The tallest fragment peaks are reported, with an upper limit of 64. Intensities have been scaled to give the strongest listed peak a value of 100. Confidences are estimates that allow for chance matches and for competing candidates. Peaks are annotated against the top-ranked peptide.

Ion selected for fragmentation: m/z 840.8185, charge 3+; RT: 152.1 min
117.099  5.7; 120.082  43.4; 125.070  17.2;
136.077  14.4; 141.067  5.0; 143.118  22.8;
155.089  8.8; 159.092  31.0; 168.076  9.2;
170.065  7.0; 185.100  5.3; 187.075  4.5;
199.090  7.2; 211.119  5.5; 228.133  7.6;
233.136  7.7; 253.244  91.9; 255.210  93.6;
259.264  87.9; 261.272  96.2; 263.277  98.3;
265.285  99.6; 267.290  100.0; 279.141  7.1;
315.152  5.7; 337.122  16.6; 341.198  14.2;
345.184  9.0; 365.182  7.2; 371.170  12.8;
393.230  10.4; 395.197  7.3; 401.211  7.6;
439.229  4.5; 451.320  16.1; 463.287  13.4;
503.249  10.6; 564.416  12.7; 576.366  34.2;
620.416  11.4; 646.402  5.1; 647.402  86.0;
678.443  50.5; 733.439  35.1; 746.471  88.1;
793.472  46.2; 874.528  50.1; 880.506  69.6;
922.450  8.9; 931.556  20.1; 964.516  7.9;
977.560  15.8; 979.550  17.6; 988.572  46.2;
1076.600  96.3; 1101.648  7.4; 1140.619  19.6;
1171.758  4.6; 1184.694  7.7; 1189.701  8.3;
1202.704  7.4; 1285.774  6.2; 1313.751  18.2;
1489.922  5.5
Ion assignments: 159.092 -> imm(W); 228.133 -> internal-GGL; 451.320 -> y1; 463.287 -> b2; 576.366 -> b3; 647.402 -> b4; 678.443 -> y4; 746.471 -> b5; 793.472 -> y5; 874.528 -> b6; 931.556 -> b7; 964.516 -> y16-NH3(2+); 979.550 -> y6; 988.572 -> b8; 1076.600 -> y7; 1101.648 -> b9; 1184.694 -> b10-H2O; 1202.704 -> b10
Putative peptide: (tmtpro)-SAIAVQGGLTELPWDGGLK(tmtpro) 99%
Mods: a TMTpro tag on the N-terminus and a TMTpro tag on K19
Molecular formula: C102[13C]14H188N24[15N]4O33
Error: +3.6 ppm
Cleavages seen: 14 of 18
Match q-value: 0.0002
Residues the ladder does not order: S1-A2, E11-L12, G16-L18

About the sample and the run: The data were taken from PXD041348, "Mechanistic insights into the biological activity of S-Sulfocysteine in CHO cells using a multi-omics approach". The sample comes from Cricetulus griseus. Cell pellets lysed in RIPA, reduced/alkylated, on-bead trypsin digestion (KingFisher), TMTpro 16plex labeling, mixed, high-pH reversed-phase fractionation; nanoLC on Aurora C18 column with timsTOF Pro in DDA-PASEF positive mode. Sample details: run type: fraction series; strain: CHO-K1 GS; material: cells; extract: tryptic peptides, high pH reversed-phase fraction; fraction: fraction 3. Digestion was done with trypsin. Mass spectrometer: timsTOF Pro.